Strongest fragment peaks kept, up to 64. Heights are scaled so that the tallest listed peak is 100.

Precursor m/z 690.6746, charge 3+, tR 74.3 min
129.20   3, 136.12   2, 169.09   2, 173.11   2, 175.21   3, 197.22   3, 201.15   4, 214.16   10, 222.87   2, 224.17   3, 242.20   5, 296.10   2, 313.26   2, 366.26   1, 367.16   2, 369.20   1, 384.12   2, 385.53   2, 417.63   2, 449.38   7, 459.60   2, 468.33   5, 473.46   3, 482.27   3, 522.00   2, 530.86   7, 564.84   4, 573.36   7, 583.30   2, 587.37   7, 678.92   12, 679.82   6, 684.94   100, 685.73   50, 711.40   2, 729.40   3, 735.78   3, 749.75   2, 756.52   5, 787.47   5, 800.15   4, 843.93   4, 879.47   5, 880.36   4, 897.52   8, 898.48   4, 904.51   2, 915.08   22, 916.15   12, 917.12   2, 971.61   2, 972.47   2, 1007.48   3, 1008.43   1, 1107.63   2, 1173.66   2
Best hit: QLAALGQNEPLPAEAPWAR and a calcium ion in place of two protons (+37.947 Da), position not fixed by the fragments [high]
Organism: Mus musculus
Observed mass: 2069.002 Da
Peak labels: 175.21 = y1, 729.40 = y6, 897.52 = y8, 449.38 = y8^2, 1107.63 = y10, 787.47 = y14^2, 843.93 = y15^2, 915.08 = y17^2, 971.61 = y18^2, 242.20 = b2, 313.26 = b3, 482.27 = b9^2, 530.86 = b10^2, 1173.66 = b11, 587.37 = b11^2, 583.30 = y5-NH3, 711.40 = y6-H2O, 224.17 = b2-H2O, 214.16 = a2, 684.94 = p-H2O^3, 898.48 = y8+i

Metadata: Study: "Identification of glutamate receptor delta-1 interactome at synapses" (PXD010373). Source organism: Mus musculus. Sample conditions: strain: Swiss; material: brain synaptic membrane fraction; time: postnatal day 15; extract: immunoprecipitation, on-bead tryptic digest. Digestion: trypsin. Instrument: Orbitrap Fusion Lumos; fragmentation: HCD. Low-resolution MS/MS; allow 0.5 m/z on fragment masses.